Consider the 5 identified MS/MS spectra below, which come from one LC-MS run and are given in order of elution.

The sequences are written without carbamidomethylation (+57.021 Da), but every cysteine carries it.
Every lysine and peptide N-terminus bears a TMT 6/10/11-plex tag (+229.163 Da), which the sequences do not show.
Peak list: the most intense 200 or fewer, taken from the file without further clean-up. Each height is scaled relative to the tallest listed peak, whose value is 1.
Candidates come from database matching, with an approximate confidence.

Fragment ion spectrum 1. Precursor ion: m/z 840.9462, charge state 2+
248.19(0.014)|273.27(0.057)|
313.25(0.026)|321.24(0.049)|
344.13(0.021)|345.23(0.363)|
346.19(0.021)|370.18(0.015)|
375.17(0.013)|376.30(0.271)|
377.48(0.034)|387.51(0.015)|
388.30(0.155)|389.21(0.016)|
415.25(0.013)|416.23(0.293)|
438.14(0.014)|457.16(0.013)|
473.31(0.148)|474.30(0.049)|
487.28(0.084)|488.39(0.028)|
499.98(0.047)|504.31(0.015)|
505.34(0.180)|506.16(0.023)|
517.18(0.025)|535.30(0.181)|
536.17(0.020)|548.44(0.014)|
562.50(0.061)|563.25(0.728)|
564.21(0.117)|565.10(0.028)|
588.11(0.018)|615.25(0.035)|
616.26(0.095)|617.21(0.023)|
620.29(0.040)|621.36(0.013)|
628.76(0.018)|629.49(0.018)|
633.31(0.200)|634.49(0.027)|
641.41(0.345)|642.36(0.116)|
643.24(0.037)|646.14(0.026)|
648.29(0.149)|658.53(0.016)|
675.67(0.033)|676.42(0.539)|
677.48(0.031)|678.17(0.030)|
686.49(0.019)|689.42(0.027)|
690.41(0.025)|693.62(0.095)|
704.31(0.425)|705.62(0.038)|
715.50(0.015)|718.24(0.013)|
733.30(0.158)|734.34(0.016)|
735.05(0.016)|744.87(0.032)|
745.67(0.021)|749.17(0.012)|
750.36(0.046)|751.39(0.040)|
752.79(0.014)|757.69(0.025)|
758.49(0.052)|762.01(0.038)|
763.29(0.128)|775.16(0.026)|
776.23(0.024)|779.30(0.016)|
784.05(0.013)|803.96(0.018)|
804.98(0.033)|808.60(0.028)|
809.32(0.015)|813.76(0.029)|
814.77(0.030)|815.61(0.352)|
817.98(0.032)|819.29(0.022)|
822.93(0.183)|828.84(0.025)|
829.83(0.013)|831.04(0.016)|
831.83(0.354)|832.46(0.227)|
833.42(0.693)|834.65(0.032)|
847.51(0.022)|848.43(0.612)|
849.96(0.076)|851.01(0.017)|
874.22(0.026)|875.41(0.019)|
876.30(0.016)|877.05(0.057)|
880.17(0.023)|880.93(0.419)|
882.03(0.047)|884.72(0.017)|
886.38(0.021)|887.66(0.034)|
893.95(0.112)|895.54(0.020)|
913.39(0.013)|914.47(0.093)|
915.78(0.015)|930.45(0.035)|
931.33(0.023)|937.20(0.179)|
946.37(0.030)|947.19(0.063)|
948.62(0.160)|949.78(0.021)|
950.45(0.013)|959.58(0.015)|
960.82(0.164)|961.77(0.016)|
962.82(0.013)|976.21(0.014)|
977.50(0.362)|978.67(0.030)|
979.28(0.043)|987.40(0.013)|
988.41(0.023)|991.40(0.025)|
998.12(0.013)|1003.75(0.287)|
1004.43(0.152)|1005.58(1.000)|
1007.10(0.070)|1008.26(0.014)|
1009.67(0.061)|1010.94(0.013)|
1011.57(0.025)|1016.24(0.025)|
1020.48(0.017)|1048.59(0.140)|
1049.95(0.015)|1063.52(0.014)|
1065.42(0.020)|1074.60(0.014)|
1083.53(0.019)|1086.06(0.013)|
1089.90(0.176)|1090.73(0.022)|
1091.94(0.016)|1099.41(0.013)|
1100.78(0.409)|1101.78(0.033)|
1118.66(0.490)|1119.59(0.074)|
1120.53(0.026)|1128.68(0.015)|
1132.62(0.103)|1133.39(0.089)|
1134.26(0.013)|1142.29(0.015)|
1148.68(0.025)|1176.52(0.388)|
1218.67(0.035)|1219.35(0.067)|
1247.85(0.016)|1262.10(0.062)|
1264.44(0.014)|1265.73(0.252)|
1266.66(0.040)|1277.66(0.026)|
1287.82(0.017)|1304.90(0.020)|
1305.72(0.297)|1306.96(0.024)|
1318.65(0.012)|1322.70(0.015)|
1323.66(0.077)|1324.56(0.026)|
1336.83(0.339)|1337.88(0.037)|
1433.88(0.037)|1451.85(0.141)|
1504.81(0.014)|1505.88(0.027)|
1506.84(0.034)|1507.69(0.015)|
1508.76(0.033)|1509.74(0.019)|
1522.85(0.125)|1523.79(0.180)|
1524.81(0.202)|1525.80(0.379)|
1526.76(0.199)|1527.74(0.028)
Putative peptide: DAFIGDEAQQ(+0.98)K - 99%
Mass error: +0.4 ppm; Matched intensity: 53%
Fragment assignments: {"376.30": "y1", "505.34": "y2", "633.31": "y3", "704.31": "y4", "833.42": "y5", "948.62": "y6", "1005.58": "y7", "1118.66": "y8", "1265.73": "y9", "1336.83": "y10", "345.23": "b1", "416.23": "b2", "563.25": "b3", "676.42": "b4", "733.30": "b5", "848.43": "b6", "977.50": "b7", "1048.59": "b8", "1176.52": "b9", "1305.72": "b10", "487.28": "y2-H2O", "616.26": "y3-NH3", "930.45": "y6-H2O", "388.30": "a2", "535.30": "a3", "648.29": "a4", "831.83": "prec-H2O²⁺", "377.48": "y1 13C", "506.16": "y2 13C", "564.21": "b3 13C", "617.21": "y3-NH3 13C", "634.49": "y3 13C", "677.48": "b4 13C", "734.34": "b5 13C", "931.33": "y6-H2O 13C", "949.78": "y6 13C", "978.67": "b7 13C", "1119.59": "y8 13C", "1266.66": "y9 13C", "1337.88": "y10 13C"}

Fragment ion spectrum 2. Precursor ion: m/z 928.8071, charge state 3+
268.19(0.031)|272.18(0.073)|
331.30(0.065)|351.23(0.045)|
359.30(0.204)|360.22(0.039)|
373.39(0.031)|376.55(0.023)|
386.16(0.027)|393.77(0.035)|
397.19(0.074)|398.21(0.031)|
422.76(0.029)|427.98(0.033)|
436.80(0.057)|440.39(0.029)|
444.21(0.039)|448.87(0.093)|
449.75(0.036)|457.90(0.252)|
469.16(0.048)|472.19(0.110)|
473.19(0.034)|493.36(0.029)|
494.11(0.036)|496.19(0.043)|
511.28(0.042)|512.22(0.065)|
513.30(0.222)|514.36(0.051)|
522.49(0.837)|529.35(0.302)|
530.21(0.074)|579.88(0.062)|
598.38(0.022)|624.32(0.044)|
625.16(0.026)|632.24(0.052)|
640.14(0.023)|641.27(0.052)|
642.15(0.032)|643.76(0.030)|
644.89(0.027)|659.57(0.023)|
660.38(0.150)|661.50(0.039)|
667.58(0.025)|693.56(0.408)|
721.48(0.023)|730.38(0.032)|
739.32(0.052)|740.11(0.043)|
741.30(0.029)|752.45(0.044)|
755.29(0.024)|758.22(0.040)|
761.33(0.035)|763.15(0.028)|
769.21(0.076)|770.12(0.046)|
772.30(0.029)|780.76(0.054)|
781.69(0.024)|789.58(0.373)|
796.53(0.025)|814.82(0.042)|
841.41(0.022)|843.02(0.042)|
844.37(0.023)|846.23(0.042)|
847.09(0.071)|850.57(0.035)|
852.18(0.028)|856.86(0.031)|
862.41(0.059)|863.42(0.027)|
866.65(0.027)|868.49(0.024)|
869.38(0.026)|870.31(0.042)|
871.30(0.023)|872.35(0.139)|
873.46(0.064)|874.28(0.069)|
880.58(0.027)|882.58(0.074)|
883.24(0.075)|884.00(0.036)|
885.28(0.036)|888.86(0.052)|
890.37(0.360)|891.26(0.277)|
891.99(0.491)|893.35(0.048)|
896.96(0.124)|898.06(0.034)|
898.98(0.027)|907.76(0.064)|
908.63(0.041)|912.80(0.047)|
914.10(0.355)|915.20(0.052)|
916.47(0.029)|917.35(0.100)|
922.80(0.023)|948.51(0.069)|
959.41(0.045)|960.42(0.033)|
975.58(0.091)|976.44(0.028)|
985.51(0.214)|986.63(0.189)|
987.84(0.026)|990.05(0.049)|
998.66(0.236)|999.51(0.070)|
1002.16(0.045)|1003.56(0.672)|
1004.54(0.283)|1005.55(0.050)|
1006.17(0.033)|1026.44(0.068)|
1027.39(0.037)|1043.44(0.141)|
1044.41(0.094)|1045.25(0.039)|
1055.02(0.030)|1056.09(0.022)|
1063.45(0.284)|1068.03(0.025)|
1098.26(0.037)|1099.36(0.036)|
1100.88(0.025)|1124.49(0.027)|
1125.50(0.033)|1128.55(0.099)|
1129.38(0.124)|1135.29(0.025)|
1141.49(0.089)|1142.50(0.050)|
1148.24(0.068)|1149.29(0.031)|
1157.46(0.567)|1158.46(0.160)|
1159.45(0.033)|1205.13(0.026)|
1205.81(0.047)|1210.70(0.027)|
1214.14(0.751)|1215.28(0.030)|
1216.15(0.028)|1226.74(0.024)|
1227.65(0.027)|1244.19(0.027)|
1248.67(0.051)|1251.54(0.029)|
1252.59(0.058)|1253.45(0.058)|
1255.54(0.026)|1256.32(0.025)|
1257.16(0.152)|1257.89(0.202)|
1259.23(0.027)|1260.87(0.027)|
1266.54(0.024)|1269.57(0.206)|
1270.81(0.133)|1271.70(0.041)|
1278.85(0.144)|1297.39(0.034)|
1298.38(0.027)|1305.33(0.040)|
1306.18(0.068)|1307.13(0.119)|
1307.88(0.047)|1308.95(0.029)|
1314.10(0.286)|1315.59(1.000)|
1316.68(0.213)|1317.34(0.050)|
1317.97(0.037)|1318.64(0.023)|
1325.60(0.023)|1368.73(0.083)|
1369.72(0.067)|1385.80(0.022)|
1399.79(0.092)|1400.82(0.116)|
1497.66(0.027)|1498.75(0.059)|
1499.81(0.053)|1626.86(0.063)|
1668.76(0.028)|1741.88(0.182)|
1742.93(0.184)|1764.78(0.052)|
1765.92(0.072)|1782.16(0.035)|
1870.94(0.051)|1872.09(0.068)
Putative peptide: Q(+0.98)LGMETLPGLEVQDEQQETRPR - 98%
Mass error: +1.2 ppm; Matched intensity: 41%
Fragment assignments: {"272.18": "y2", "457.90": "y7²⁺", "1043.44": "y8", "522.49": "y8²⁺", "1385.80": "y11", "693.56": "y11²⁺", "998.66": "y17²⁺", "1063.45": "y18²⁺", "359.30": "b1", "472.19": "b2", "660.38": "b4", "789.58": "b5", "890.37": "b6", "1003.56": "b7", "1399.79": "b11", "1498.75": "b12", "1626.86": "b13", "1741.88": "b14", "1870.94": "b15", "1257.16": "b20²⁺", "1141.49": "y9-NH3", "1269.57": "y10-NH3", "1368.73": "y11-NH3", "872.35": "b6-H2O", "985.51": "b7-H2O", "975.58": "a7", "529.35": "y4 or b3", "1128.55": "y19²⁺ or b18²⁺", "1157.46": "y20²⁺ or b9", "360.22": "b1 13C", "473.19": "b2 13C", "661.50": "b4 13C", "1004.54": "b7 13C", "1044.41": "y8 13C", "1142.50": "y9-NH3 13C", "1369.72": "y11-NH3 13C", "1499.81": "b12 13C", "1742.93": "b14 13C", "1872.09": "b15 13C"}

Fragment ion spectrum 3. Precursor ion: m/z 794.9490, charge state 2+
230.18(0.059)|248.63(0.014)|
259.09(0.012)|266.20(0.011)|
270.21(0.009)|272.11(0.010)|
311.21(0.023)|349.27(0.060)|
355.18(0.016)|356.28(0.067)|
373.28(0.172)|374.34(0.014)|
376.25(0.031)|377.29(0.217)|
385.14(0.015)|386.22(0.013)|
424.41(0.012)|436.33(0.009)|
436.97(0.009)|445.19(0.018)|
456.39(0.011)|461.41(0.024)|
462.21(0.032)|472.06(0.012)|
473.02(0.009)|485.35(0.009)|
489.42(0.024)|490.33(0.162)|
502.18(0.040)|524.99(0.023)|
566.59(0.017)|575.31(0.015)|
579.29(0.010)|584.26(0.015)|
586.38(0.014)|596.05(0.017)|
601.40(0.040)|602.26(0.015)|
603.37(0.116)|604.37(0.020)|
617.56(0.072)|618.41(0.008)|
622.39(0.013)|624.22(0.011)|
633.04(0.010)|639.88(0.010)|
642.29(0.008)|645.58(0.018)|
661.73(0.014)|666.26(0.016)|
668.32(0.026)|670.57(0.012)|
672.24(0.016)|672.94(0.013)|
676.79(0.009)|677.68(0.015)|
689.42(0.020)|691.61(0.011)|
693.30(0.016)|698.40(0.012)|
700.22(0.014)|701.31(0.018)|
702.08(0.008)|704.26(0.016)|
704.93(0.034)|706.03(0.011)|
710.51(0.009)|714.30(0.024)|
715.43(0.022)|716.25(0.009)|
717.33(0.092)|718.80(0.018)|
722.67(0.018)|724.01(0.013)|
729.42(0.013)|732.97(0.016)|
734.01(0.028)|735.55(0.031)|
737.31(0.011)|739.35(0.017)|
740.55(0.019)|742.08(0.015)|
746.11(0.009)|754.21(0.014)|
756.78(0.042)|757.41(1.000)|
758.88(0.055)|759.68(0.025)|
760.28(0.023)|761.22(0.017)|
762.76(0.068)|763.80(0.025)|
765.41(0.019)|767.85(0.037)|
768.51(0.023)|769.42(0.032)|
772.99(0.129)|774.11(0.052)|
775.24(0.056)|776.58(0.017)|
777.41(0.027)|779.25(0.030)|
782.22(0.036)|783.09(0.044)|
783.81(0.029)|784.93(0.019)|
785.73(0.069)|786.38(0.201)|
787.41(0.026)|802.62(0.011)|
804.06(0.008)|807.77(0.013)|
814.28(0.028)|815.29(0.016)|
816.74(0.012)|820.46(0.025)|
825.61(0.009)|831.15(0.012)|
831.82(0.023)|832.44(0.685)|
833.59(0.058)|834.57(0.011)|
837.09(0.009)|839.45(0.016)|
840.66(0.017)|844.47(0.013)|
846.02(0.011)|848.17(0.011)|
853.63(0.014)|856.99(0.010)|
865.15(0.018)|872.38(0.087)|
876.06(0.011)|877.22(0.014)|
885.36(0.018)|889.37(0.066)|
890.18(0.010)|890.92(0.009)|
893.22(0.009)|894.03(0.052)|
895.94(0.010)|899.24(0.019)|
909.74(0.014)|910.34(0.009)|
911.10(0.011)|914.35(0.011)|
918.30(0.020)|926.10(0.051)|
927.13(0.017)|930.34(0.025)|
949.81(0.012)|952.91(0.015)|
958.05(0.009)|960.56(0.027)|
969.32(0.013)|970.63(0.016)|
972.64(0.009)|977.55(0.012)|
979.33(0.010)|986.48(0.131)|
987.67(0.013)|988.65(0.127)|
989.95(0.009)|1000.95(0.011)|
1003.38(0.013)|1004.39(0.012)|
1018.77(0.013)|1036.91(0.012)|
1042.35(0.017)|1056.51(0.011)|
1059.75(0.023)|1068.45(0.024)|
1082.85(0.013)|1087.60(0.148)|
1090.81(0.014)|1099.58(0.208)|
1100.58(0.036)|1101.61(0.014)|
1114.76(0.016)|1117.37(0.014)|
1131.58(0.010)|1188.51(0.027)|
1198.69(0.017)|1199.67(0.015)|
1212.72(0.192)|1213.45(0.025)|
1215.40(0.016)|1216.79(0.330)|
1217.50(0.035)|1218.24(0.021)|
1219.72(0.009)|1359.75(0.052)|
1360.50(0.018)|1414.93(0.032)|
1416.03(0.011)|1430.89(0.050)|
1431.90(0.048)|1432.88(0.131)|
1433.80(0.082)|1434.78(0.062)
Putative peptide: FILNN(+0.98)GVVEPTR - 99%
Mass error: +0.7 ppm; Matched intensity: 53%
Fragment assignments: {"373.28": "y3", "502.18": "y4", "601.40": "y5", "757.41": "y7", "872.38": "y8", "986.48": "y9", "1099.58": "y10", "1212.72": "y11", "377.29": "b1", "490.33": "b2", "603.37": "b3", "717.33": "b4", "832.44": "b5", "889.37": "b6", "988.65": "b7", "1087.60": "b8", "1216.79": "b9", "1414.93": "b11", "356.28": "y3-NH3", "349.27": "a1", "462.21": "a2", "960.56": "a7", "374.34": "y3 13C", "602.26": "y5 13C", "604.37": "b3 13C", "833.59": "b5 13C", "890.18": "b6 13C", "987.67": "y9 13C", "1100.58": "y10 13C", "1416.03": "b11 13C"}

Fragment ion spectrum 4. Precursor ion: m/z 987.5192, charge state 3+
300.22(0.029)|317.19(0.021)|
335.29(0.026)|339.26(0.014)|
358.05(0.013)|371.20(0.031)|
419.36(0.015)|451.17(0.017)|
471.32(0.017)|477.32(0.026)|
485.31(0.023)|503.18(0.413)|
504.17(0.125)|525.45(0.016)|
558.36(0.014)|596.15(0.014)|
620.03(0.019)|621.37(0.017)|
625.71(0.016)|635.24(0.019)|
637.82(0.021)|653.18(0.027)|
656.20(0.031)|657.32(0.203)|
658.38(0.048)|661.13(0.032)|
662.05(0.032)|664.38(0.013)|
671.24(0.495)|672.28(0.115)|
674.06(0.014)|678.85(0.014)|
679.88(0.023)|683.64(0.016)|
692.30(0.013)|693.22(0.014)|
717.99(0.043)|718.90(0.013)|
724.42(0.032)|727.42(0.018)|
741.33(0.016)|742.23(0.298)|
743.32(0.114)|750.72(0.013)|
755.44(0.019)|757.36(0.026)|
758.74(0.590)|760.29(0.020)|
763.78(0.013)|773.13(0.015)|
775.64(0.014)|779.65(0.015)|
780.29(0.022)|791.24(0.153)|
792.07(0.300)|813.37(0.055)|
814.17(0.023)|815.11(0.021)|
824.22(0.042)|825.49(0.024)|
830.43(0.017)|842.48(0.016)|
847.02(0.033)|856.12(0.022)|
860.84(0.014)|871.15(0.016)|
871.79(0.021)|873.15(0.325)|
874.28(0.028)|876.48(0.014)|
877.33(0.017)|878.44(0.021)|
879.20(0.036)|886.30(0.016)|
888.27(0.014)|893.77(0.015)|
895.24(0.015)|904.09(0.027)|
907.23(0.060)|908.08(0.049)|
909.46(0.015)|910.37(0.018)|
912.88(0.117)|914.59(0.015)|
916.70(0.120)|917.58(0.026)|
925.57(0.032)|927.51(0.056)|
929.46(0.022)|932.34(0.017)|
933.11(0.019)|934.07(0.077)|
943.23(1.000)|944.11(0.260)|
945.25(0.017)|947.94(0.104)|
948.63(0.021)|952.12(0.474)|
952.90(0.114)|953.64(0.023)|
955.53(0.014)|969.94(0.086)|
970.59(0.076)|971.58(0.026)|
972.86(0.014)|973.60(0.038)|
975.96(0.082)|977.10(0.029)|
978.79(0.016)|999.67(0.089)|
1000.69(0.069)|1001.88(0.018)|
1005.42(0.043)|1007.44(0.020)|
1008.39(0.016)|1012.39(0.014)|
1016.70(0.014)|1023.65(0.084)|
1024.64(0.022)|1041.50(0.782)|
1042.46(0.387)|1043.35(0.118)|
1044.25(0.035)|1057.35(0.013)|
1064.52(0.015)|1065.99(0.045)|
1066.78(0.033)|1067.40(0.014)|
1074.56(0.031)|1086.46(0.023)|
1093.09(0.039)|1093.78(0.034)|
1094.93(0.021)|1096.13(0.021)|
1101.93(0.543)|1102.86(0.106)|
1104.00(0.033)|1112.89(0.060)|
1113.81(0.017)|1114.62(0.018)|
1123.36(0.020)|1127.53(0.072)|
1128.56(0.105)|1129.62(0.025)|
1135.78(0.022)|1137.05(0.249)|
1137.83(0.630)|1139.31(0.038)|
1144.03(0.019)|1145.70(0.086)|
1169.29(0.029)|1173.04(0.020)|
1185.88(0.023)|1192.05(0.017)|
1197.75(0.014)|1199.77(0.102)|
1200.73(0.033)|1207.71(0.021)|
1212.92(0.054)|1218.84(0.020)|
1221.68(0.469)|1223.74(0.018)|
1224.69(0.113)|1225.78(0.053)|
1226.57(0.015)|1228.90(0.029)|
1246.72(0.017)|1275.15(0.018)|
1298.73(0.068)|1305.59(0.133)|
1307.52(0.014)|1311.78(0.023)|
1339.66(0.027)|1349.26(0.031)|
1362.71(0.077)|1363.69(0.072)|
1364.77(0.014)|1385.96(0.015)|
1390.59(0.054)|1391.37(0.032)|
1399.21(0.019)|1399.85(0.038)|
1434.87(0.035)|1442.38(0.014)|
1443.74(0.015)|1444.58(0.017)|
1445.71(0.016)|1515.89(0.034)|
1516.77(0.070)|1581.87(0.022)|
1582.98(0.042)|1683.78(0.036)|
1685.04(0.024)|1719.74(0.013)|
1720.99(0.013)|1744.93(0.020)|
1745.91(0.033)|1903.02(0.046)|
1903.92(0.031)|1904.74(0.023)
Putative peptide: LQSVTPGSPQPLFYSAPM(+15.99)AAPAPASTQ picked at isotope +1 - 85% or none of these - 15%
Matched intensity: 32%
Fragment assignments: {"503.18": "y5", "671.24": "y7", "742.23": "y8", "813.37": "y9", "1128.56": "y12", "657.32": "b4", "999.67": "b8", "1224.69": "b10", "1434.87": "b12", "1581.87": "b13", "791.24": "b13²⁺", "873.15": "b14²⁺", "916.70": "b15²⁺", "1903.02": "b16", "952.12": "b16²⁺", "943.23": "b16-H2O²⁺", "504.17": "y5 13C", "658.38": "b4 13C", "672.28": "y7 13C", "743.32": "y8 13C", "1129.62": "y12 13C", "1225.78": "b10 13C", "1903.92": "b16 13C"}

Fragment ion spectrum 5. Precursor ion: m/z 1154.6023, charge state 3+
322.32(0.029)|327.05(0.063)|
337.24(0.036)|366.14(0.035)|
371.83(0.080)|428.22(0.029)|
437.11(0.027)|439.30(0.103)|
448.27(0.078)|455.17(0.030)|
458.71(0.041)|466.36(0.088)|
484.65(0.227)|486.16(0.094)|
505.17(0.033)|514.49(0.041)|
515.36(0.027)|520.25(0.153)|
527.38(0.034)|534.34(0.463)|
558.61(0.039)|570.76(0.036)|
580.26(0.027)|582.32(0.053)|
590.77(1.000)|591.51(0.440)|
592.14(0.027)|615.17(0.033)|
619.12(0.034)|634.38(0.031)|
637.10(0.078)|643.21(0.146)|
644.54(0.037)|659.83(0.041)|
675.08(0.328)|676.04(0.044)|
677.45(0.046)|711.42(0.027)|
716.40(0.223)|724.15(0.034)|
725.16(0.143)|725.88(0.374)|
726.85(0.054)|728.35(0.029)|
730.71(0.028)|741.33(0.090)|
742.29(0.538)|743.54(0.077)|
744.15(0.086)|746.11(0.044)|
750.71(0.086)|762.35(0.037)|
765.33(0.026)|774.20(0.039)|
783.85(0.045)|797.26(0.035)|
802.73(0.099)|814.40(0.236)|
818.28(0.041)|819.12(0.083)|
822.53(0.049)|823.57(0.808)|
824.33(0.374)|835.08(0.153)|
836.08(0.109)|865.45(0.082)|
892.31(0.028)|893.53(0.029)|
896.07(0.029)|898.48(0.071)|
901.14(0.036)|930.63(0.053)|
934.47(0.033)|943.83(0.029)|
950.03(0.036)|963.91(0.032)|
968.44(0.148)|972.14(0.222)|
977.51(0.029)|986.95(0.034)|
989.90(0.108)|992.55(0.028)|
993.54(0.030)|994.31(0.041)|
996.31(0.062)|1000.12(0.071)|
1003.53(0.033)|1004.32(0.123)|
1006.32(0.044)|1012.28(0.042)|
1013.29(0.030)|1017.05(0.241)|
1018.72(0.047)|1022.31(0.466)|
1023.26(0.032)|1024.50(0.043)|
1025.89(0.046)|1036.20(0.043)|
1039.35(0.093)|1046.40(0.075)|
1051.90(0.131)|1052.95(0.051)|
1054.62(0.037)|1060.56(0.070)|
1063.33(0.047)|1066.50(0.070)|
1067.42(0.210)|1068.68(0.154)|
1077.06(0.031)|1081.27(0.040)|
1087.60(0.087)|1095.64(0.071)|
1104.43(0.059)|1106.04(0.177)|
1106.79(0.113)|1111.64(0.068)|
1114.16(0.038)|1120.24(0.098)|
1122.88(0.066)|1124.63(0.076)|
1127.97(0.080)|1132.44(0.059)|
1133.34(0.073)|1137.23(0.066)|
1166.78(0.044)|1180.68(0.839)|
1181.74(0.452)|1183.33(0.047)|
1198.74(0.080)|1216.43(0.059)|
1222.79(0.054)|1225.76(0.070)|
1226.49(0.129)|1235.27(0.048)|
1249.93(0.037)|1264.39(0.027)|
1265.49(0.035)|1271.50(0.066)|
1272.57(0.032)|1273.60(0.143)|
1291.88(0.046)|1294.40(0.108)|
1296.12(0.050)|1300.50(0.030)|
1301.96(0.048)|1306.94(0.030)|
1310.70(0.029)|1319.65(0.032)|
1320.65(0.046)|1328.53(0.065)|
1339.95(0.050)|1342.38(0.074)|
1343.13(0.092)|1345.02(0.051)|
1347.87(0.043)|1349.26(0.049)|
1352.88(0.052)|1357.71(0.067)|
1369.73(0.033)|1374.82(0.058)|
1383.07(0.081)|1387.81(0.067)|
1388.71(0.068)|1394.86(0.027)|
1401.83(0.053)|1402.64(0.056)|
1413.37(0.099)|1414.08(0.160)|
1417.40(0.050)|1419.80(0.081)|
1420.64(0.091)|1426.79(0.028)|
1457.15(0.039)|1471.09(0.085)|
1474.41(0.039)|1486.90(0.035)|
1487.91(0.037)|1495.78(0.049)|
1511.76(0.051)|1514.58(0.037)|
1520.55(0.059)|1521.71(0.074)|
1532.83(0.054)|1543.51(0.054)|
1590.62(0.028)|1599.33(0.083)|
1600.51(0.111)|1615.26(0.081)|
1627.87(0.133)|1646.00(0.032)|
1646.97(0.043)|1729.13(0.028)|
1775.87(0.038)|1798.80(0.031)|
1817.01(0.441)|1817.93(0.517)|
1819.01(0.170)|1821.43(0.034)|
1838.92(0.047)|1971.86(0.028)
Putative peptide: FHEVPEVIPATPVPAQTPVTQMLIDSGLMD - 99%
Mass error: +0.7 ppm; Matched intensity: 40%
Fragment assignments: {"1419.80": "y13", "1817.01": "y17", "643.21": "b3", "742.29": "b4", "968.44": "b6", "484.65": "b6²⁺", "1067.42": "b7", "534.34": "b7²⁺", "1180.68": "b8", "590.77": "b8²⁺", "675.08": "b10²⁺", "725.88": "b11²⁺", "1646.00": "b13", "823.57": "b13²⁺", "1022.31": "b17²⁺", "1120.24": "b19²⁺", "1413.37": "b24²⁺", "1471.09": "b25²⁺", "1599.33": "b28²⁺", "1627.87": "b13-H2O", "486.16": "a2", "1181.74": "b8 13C", "1817.93": "y17 13C"}

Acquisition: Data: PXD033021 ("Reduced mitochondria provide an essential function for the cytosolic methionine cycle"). The origin of the sample is Paratrimastix pyriformis. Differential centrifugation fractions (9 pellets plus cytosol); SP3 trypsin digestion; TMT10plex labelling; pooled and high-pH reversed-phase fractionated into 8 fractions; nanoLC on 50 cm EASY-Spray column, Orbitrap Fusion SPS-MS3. Recorded for this sample: material: cells; tmt channels: differential centrifugation subcellular fractions (LOPIT). Enzyme: trypsin. Fragmentation: CID; instrument: Orbitrap Fusion. Fragment masses are of low resolution, good to about 0.5 m/z.